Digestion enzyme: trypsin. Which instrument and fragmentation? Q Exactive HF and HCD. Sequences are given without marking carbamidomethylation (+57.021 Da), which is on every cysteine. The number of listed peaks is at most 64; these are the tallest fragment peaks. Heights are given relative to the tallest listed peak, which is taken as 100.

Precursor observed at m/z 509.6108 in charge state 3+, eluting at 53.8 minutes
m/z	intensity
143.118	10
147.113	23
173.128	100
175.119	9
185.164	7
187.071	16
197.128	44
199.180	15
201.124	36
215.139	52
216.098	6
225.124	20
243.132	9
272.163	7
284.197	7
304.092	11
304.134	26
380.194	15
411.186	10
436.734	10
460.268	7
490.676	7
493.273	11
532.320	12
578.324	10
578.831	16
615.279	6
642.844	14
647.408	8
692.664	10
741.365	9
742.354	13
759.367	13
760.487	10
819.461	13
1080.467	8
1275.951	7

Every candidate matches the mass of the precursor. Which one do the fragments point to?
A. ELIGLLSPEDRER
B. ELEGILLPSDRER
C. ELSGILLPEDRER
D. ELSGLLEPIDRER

Candidate B.

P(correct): 99%
Matched peaks:
175.119  y1
215.139  a2
225.124  b2-H2O
243.132  b2
284.197  internal GIL
380.194  y6 2+
411.186  b4-H2O
436.734  y7 2+
460.268  y3
493.273  y8 2+
578.324  y10 2+
642.844  y11 2+
741.365  y6-H2O
742.354  y6-NH3
759.367  y6